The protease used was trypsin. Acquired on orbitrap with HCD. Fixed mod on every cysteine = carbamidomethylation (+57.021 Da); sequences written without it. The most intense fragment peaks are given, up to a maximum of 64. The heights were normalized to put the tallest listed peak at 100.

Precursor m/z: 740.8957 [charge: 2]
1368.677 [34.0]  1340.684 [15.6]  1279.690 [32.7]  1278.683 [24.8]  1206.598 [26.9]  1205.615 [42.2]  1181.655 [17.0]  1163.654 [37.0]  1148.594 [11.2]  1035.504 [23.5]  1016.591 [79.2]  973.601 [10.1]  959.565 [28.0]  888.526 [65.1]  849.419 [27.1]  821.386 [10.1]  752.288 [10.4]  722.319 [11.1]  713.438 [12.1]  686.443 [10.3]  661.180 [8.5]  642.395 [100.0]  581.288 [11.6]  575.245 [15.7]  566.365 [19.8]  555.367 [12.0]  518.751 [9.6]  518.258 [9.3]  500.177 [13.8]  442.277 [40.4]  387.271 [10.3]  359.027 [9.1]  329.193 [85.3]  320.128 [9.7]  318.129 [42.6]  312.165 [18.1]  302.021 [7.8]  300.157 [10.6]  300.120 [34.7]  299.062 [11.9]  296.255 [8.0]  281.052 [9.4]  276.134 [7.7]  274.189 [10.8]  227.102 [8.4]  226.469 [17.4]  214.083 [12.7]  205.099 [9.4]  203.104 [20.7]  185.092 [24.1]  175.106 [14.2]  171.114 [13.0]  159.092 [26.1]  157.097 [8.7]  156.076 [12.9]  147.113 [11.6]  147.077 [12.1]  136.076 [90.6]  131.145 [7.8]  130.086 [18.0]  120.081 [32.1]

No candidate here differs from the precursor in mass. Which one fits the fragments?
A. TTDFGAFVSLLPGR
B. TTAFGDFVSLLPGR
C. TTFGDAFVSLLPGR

A, i.e. TTDFGAFVSLLPGR. The b and y ion matches total 11 for A, 7 for B and 8 for C.

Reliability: firm
Peaks accounted for: y6 at 642.40, y3 at 329.19, y10 at 1016.59, y8 at 888.53, b3 at 318.13, y4 at 442.28, y11 at 1163.65, b3-H2O at 300.12, y12+i at 1279.69, Imm-F at 120.08, y9 at 959.57, y12 at 1278.68, b2-H2O at 185.09, b2 at 203.10, y3-NH3 at 312.17, b6-H2O at 575.25, a2 at 175.11, y5 at 555.37, b7-H2O at 722.32, b8-H2O at 821.39, internal FG at 205.10, internal FGA at 276.13